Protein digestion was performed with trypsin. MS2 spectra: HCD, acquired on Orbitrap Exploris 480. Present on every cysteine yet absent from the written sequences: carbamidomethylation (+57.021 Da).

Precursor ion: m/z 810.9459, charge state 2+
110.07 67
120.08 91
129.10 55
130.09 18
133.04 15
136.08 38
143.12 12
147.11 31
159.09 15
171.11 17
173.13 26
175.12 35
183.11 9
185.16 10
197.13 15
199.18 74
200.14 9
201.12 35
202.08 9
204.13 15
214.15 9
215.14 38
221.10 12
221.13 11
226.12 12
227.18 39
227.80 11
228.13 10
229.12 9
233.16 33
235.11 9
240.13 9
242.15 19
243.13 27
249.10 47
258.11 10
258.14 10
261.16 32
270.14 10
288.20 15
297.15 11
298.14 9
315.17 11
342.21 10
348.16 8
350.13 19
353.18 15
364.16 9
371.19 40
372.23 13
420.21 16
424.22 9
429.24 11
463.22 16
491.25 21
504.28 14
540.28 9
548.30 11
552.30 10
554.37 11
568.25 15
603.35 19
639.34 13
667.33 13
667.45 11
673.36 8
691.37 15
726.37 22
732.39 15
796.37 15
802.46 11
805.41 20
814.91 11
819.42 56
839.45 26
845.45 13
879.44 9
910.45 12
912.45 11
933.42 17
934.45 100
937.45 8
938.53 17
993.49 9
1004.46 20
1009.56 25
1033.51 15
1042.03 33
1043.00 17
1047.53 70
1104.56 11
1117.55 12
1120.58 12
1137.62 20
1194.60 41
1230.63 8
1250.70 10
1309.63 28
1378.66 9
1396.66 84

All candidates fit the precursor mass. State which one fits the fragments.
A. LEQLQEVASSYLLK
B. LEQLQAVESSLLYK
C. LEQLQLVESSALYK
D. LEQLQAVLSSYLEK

Candidate D: LEQLQAVLSSYLEK.

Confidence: 99%
Annotated peaks:
147.11 → y(1)
552.30 → y(4)
639.34 → y(5)
726.37 → y(6)
839.45 → y(7)
938.53 → y(8)
1009.56 → y(9)
1137.62 → y(10)
1250.70 → y(11)
243.13 → b(2)
371.19 → b(3)
129.10 → y(1)-18
130.09 → y(1)-17
258.14 → y(2)-18
1120.58 → y(10)-17
353.18 → b(3)-18
215.14 → a(2)
136.08 → imm Y
Probably co-isolated: LLSDFLDSEVSELR, 2+, precursor 811.92. Ions: y(1) 175.12, b(2) 227.18, y(2) 288.20, b(4) 429.24, y(4) 504.28, y(5) 603.35, y(6) 732.39, y(7) 819.42, y(8) 934.45, y(9) 1047.53, y(10) 1194.60, y(11) 1309.63, y(12) 1396.66